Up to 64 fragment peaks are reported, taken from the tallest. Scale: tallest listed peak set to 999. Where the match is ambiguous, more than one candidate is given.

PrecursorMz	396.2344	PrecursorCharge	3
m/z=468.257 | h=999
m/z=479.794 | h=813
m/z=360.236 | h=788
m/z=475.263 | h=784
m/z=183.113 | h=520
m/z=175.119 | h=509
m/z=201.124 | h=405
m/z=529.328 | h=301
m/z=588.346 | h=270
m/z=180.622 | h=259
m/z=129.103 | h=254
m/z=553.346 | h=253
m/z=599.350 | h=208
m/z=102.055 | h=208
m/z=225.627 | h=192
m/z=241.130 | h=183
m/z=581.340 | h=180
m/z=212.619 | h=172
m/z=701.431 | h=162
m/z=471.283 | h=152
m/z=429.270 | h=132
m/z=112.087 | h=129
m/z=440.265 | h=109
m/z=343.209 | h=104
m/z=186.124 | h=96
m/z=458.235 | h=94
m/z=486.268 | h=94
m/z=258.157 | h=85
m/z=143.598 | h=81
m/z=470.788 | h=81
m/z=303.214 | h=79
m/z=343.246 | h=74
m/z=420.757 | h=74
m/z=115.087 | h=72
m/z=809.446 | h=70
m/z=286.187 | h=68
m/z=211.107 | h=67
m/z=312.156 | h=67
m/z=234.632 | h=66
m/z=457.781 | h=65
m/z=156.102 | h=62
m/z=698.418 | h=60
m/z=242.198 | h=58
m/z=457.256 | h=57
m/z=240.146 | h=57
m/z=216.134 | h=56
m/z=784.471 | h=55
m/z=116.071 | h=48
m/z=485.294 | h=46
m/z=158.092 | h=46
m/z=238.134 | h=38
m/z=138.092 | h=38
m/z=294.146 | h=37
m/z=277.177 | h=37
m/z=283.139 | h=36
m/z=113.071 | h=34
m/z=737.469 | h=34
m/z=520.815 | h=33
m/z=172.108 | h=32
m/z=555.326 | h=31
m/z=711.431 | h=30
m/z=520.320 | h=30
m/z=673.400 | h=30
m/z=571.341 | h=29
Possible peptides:
  EVTRILDGKR - near certain
PTMs: none
Theoretical neutral mass: 1185.6830 Da
Bond coverage: 9 of 9
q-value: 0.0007
Order not fixed by the main ion series: none
Annotated peaks:
mz,ion
102.06,a1
112.09,imm. R-NH3
143.60,y2-NH3++
158.09,y1-NH3
172.11,y3-NH3++
175.12,y1
180.62,y3++
186.12,int. GK
201.12,a2
211.11,b2-H2O
234.63,b4-H2O++
238.13,y4++
240.15,int. TR-H2O
258.16,int. TR
286.19,y2-NH3
303.21,y2
312.16,b3-H2O
343.21,y3-NH3
360.24,y3
420.76,y7-NH3++
429.27,y7++
457.26,y4-H2O
458.24,y4-NH3
468.26,b4-H2O
470.79,y8-H2O++
471.28,y8-NH3++
475.26,y4
479.79,y8++
486.27,b4
520.32,y9-H2O++
520.82,y9-NH3++
529.33,y9++
581.34,b5-H2O
588.35,y5
599.35,b5
701.43,y6
809.45,b7-H2O

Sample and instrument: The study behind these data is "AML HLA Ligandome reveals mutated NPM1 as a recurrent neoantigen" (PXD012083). Source species: Homo sapiens. Recorded for this sample: material: peripheral blood mononuclear cells; clinical group: acute myeloid leukemia; extract: HLA-bound peptides (immunoprecipitation). Prep note: protease digestion skipped. The peptide ions were fragmented by HCD.